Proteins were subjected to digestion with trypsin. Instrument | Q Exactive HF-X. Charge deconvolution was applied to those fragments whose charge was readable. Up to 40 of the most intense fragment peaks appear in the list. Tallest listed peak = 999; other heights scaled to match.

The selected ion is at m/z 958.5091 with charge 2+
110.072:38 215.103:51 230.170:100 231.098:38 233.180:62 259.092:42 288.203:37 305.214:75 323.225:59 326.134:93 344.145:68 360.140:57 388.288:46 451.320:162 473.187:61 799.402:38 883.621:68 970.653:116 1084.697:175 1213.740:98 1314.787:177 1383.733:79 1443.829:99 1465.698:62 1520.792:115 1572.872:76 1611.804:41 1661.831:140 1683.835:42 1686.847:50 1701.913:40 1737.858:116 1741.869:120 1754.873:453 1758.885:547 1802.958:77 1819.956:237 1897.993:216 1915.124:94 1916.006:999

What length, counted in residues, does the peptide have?
11 amino acid residues.

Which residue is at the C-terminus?
K, lysine.

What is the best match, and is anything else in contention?
[Acetyl]-ATEEETENSK[TMTpro]K[TMTpro]
Probability correct: 99%

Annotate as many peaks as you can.
y1 at 451.320, y2 at 883.621, y3 at 970.653, y4 at 1084.697, y5 at 1213.740, y6 at 1314.787, y7 at 1443.829, y8 at 1572.872, y9 at 1701.913, y10 at 1802.958, b2 at 215.103, b3 at 344.145, b4 at 473.187, b10 at 1465.698, b3-H2O at 326.134, p at 1916.006, int TEE at 360.140, whole tag at 305.214

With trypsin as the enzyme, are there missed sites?
Number missed: 1, directly after K10.

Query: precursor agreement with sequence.
The theoretical value, m/z 958.5088, yields a relative error of +0.3 ppm.